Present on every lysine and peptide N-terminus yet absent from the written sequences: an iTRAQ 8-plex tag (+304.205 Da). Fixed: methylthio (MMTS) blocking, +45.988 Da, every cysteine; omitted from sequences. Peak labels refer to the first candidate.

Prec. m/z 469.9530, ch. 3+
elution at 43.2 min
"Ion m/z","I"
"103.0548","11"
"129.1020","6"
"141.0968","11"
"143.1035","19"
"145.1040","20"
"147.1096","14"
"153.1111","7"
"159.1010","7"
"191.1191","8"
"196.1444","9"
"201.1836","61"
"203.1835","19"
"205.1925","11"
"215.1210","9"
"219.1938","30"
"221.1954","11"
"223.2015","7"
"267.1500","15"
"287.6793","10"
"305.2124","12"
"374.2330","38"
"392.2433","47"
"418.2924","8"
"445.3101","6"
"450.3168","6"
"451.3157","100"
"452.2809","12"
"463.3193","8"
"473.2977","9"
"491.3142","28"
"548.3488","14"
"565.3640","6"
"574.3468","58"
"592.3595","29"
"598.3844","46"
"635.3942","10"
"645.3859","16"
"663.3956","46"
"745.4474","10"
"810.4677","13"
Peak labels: 451.3157 y1, 598.3844 y2, 745.4474 y3, 392.2433 b1, 491.3142 b2, 592.3595 b3, 663.3956 b4, 810.4677 b5, 473.2977 b2-H2O, 574.3468 b3-H2O, 645.3859 b4-H2O, 463.3193 a2, 305.2124 tag ion
Candidate sequences: {"SVTAFFK": "99%"}
PTMs: only the fixed ones
Elemental formula: C53[13C]14H106N14[15N]2O16
Precursor error: -0.8 ppm
Share of listed intensity explained: 52%
Bond coverage: 6 of 6
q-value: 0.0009
Protein: Eukaryotic translation initiation factor 4 gamma 1 (EIF4G1, Q04637)
Organism: Homo sapiens
Order not fixed by the main ion series: none

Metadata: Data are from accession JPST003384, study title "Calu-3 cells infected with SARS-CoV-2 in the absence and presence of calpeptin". This sample is of Homo sapiens origin. The sample: strain: Calu-3; material: cells. Enzyme: trypsin. Measured on TripleTOF 5600.